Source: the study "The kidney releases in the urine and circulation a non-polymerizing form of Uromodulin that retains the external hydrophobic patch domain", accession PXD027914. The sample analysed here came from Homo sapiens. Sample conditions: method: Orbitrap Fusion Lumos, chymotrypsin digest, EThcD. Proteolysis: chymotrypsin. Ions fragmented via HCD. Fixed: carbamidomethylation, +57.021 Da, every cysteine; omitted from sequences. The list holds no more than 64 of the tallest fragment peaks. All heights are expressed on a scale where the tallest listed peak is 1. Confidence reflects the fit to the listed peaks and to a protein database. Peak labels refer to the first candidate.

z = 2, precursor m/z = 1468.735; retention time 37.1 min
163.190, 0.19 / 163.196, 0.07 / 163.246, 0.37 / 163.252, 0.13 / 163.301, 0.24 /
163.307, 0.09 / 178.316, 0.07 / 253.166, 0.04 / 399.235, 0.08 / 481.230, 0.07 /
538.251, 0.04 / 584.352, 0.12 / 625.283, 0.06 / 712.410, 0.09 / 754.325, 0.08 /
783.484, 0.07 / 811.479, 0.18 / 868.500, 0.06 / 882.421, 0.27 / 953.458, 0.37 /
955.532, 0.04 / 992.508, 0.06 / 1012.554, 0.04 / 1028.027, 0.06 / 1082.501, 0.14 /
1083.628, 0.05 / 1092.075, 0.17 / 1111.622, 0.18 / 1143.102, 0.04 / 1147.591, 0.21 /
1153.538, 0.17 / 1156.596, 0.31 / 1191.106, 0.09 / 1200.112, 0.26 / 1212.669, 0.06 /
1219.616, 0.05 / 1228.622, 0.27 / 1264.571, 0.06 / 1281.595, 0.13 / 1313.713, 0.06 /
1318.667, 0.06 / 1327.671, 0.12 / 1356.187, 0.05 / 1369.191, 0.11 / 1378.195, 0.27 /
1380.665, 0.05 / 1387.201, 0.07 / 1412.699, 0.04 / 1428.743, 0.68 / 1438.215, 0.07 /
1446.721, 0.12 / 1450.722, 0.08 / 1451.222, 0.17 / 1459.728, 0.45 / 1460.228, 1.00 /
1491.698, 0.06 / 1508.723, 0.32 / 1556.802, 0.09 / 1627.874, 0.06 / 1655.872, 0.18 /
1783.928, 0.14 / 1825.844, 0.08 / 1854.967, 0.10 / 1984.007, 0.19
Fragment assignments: 1460.23 prec-NH3++, 1428.74 b14, 1459.73 prec-H2O++, 953.46 y9, 1508.72 y14, 1156.60 b22++, 1228.62 b24++, 1378.20 b27++, 882.42 y8, 1200.11 b23++, 1147.59 b22-H2O++, 1984.01 b19, 1655.87 b16, 1111.62 b11, 811.48 b7, 1153.54 y11, 1092.08 b21++, 1783.93 b17, 1082.50 y10, 1281.60 y12, 1327.67 b26++, 584.35 b5, 1369.19 b27-H2O++, 1854.97 b18, 1191.11 b23-H2O++, 1556.80 b15, 712.41 b6, 754.33 y7, 399.24 b3, 1825.84 y17, 783.48 a7, 481.23 y4, 1212.67 b12, 1264.57 y12-NH3, 868.50 b8, 1028.03 b20++, 992.51 b19++, 1313.71 b13, 1491.70 y14-NH3, 1627.87 a16, 1318.67 b26-H2O++, 625.28 y6, 1380.67 y13, 1083.63 a11, 1219.62 b24-H2O++, 538.25 y5, 955.53 b9, 253.17 b2-NH3, 1012.55 b10
Rank 1: LREGKQVGSGVTTDQVQAEAKESGPTTY
Est. probability: 0.99
Elemental formula: C123H202N36O47; Theoretical neutral mass: 2935.4523 Da; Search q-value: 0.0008; Observed mass: 2935.455 Da; Order not shown by the fragments: L1-E3, G4-K5, P25-T26